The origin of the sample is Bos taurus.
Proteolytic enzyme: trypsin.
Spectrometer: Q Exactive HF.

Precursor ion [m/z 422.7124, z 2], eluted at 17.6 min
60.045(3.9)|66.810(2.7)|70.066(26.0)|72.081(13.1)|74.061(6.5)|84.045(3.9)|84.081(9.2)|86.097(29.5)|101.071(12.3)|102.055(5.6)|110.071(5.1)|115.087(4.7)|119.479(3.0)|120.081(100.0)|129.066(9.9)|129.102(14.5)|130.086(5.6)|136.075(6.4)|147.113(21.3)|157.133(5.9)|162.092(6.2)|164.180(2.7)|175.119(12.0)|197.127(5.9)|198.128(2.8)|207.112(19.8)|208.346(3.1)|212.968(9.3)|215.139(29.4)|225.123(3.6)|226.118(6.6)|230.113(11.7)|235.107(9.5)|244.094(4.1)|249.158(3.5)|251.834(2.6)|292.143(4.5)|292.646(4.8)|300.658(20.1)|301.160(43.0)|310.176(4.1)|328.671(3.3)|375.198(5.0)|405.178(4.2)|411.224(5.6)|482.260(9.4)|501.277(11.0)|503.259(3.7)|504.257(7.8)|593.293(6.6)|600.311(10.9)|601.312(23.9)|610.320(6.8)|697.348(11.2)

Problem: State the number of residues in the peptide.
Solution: Residue count: 7.

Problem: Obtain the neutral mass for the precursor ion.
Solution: 843.410 Da, found by subtracting 1.00728 from the m/z and multiplying the difference by 2.

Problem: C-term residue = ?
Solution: The residue is lysine (K).

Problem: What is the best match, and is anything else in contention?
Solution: FSQATYK [firm]

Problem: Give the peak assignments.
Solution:
147.113: y1
310.176: y2
411.224: y3
482.260: y4
610.320: y5
697.348: y6
235.107: b2
129.102: y1-H2O
130.086: y1-NH3
593.293: y5-NH3
207.112: a2
60.045: imm. S
74.061: imm. T
84.045: imm. Q-NH3
84.081: imm. K-NH3
101.071: imm. Q
120.081: imm. F
136.075: imm. Y